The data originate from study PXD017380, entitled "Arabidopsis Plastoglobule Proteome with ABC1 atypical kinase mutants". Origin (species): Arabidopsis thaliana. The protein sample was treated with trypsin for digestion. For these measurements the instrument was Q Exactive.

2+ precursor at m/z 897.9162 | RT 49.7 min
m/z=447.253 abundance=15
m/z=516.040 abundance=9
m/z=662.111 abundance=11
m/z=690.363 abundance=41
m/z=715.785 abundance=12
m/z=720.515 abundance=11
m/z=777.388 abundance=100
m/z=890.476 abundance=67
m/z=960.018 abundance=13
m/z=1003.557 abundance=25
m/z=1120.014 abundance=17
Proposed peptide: unassigned
Neutral mass: 1793.818 Da